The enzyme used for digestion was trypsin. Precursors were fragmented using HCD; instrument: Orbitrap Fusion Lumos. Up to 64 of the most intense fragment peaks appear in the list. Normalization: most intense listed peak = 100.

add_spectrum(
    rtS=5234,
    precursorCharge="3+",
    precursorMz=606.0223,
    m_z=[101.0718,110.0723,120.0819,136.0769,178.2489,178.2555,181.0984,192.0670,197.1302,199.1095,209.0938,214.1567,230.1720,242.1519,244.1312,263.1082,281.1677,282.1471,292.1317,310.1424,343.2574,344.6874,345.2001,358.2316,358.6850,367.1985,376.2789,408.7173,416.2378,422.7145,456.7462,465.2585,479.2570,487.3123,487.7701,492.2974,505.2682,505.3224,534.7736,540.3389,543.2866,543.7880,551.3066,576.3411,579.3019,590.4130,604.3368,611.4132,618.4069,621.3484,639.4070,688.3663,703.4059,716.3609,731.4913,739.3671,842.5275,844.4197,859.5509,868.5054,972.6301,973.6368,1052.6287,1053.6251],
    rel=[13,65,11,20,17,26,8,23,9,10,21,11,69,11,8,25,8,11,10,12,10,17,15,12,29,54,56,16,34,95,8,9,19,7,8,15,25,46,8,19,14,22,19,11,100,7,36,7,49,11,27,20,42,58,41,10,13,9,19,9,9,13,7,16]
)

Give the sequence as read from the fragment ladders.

Precursor (3+) at m/z 606.0223: neutral mass 1815.045 Da.

Take water plus a proton (19.018) as the start and read the y series from the C-terminus:
y1 376.2789: +357.2611 = K(+229.16)
y2 505.3224: +129.0435 = E
y3 618.4069: +113.0845 = L/I
y4 731.4913: +113.0844 = L/I
y5 859.5509: +128.0596 = Q
y6 972.6301: +113.0792 = L/I
From the last y ion up to MH+: 843.42 = a gap of unknown composition

For the b series, read from the N-terminus and start from a proton (1.007):
b1 345.2001: +344.1928 = D with the terminal +229.16
b2 416.2378: +71.0377 = A
b3 579.3019: +163.0641 = Y
b4 716.3609: +137.0590 = H
b5 844.4197: +128.0588 = Q

Peptide matched to the spectrum: [TMT6plex]-DAYHQLQLLEK[TMT6plex], computed mass 1815.030 Da. Telling L from I takes more than these masses.

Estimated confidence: 99%
Fragment ions: y_1 = 376.2789; y_2 = 505.3224; y_3 = 618.4069; y_4 = 731.4913; y_5 = 859.5509; y_6 = 972.6301; b_1 = 345.2001; b_2 = 416.2378; b_3 = 579.3019; b_4 = 716.3609; b_4++ = 358.6850; b_5 = 844.4197; b_5++ = 422.7145; b_6++ = 479.2570; b_7++ = 543.2866; y_2-H2O = 487.3123; y_5-NH3 = 842.5275; b_7-NH3++ = 534.7736; a_3 = 551.3066; a_4 = 688.3663; int QL-CO = 214.1567; int QL = 242.1519; immonium Q = 101.0718; immonium H = 110.0723; immonium Y = 136.0769; cleaved tag = 230.1720